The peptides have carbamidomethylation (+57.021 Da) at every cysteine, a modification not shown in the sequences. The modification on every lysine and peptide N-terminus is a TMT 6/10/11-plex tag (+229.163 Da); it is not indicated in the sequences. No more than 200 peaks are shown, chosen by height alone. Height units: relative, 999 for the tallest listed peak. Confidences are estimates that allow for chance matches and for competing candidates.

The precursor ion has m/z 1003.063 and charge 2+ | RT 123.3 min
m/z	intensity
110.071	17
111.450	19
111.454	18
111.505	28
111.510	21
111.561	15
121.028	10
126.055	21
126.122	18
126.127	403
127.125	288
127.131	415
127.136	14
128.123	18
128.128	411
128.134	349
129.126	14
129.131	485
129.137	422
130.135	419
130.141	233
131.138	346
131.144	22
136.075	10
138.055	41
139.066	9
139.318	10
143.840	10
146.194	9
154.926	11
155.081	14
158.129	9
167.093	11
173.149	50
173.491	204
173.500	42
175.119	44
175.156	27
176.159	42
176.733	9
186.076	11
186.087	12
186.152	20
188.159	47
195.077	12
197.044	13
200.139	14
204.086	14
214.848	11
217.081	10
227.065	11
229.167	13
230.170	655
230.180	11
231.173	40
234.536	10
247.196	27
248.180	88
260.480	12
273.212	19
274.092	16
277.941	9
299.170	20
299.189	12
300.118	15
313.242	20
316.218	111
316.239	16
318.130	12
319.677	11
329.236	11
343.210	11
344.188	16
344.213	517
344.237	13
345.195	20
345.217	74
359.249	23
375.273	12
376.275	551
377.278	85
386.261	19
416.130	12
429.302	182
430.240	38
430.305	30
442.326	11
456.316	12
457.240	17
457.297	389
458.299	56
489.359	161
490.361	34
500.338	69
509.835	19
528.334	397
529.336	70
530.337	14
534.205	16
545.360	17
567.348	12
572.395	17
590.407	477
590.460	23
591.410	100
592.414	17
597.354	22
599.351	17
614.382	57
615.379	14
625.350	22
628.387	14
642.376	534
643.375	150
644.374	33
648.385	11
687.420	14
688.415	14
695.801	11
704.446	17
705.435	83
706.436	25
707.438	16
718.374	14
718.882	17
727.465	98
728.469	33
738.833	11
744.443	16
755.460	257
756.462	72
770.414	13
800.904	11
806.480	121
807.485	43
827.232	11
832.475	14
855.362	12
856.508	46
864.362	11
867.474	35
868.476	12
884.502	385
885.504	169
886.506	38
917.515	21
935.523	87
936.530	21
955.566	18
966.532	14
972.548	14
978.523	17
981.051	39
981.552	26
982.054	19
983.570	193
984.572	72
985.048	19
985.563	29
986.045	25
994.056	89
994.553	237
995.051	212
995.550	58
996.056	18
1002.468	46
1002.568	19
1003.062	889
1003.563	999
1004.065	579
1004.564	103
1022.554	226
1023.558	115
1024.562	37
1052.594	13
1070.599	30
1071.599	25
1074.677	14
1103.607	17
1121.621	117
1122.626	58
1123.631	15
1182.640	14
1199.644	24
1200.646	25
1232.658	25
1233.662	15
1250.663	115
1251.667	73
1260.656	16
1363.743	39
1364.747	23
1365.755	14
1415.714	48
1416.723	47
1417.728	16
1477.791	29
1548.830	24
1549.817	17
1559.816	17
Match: NLANIEVSETDTIK [high]
Molecular formula: C81[13C]8H151N19[15N]2O30
Theoretical neutral mass: 2004.1145 Da
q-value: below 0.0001
Residues whose order the peaks leave open: none
Marked peaks:
- 126.122: reporter
- 126.127: reporter
- 127.125: reporter
- 127.131: reporter
- 127.136: reporter
- 128.123: reporter
- 128.128: reporter
- 128.134: reporter
- 129.126: reporter
- 129.131: reporter
- 129.137: reporter
- 130.135: reporter
- 130.141: reporter
- 131.138: reporter
- 131.144: reporter
- 186.087: internal AN
- 217.081: internal SE
- 230.170: tag ion
- 231.173: tag ion M+1
- 299.170: internal LAN
- 300.118: internal SET-H2O
- 316.218: a1+
- 318.130: internal SET
- 344.213: b1+
- 345.217: b1+ M+1
- 359.249: y1-NH3+
- 376.275: y1+
- 377.278: y1+ M+1
- 429.302: a2+
- 430.305: a2+ M+1
- 457.297: b2+
- 458.299: b2+ M+1
- 489.359: y2+
- 490.361: y2+ M+1
- 500.338: a3+
- 528.334: b3+
- 529.336: b3+ M+1
- 530.337: b3+ M+2
- 572.395: y3-H2O+
- 590.407: y3+
- 591.410: y3+ M+1
- 592.414: y3+ M+2
- 614.382: a4+
- 625.350: b4-NH3+
- 642.376: b4+
- 643.375: b4+ M+1
- 644.374: b4+ M+2
- 687.420: y4-H2O+
- 705.435: y4+
- 706.436: y4+ M+1
- 707.438: y4+ M+2
- 727.465: a5+
- 728.469: a5+ M+1
- 755.460: b5+
- 756.462: b5+ M+1
- 806.480: y5+
- 807.485: y5+ M+1
- 856.508: a6+
- 867.474: b6-NH3+
- 868.476: b6-NH3+ M+1
- 884.502: b6+
- 885.504: b6+ M+1
- 886.506: b6+ M+2
- 917.515: y6-H2O+
- 935.523: y6+
- 936.530: y6+ M+1
- 983.570: b7+
- 984.572: b7+ M+1
- 994.056: precursor-H2O++
- 994.553: precursor-NH3++
- 995.051: precursor-NH3++ M+1
- 995.550: precursor-NH3++ M+2
- 996.056: precursor-NH3++ M+3
- 1003.062: precursor++
- 1003.563: precursor++ M+1
- 1004.065: precursor++ M+2
- 1004.564: precursor++ M+3
- 1022.554: y7+
- 1023.558: y7+ M+1
- 1024.562: y7+ M+2
- 1052.594: b8-H2O+
- 1070.599: b8+
- 1071.599: b8+ M+1
- 1103.607: y8-H2O+
- 1121.621: y8+
- 1122.626: y8+ M+1
- 1123.631: y8+ M+2
- 1199.644: b9+
- 1200.646: b9+ M+1
- 1232.658: y9-H2O+
- 1233.662: y9-H2O+ M+1
- 1250.663: y9+
- 1251.667: y9+ M+1
- 1363.743: y10+
- 1364.747: y10+ M+1
- 1365.755: y10+ M+2
- 1415.714: b11+
- 1416.723: b11+ M+1
- 1417.728: b11+ M+2
- 1477.791: y11+
- 1548.830: y12+

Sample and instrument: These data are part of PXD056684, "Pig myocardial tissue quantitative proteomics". Sample species: Sus scrofa domesticus. Enzyme: trypsin. Fragmentation: HCD; instrument: Orbitrap Fusion.